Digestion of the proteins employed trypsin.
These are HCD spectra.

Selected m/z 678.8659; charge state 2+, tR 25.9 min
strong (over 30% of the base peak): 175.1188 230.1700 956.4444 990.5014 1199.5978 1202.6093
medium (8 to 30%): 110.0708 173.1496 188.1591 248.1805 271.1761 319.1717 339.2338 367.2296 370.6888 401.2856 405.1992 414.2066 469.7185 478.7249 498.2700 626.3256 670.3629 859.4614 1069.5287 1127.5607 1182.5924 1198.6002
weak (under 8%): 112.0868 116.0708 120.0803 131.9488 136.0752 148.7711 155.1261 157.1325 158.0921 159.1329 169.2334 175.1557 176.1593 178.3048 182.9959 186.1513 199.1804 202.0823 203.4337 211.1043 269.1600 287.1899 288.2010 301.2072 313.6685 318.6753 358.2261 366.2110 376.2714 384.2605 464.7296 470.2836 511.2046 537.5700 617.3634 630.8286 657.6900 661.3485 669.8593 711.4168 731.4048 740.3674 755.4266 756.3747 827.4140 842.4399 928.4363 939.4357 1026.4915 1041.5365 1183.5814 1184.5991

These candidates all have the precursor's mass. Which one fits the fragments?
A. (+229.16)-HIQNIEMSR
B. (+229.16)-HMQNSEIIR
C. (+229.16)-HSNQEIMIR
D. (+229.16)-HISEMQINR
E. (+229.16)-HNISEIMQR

Select B ((+229.16)-HMQNSEIIR).

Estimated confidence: firm
Fragment ions:
* 230.1700 = intact tag
* 175.1188 = y1
* 990.5014 = y8
* 956.4444 = b6
* 367.2296 = b1
* 339.2338 = a1
* 405.1992 = b5-H2O++
* 401.2856 = y3
* 859.4614 = y7
* 271.1761 = y2-NH3
* 626.3256 = b3
* 1069.5287 = b7
* 370.6888 = b4++
* 478.7249 = b6++
* 414.2066 = b5++
* 469.7185 = b6-H2O++
* 110.0708 = Imm-H
* 498.2700 = b2
* 670.3629 = precursor-NH3++
* 158.0921 = y1-NH3
* 842.4399 = y7-NH3
* 1041.5365 = a7
* 740.3674 = b4
* 617.3634 = y5
* 731.4048 = y6
* 288.2010 = y2
* 669.8593 = precursor-H2O++
* 827.4140 = b5
* 384.2605 = y3-NH3
* 366.2110 = y6++
* 112.0868 = Imm-R-NH3
* 202.0823 = int. NS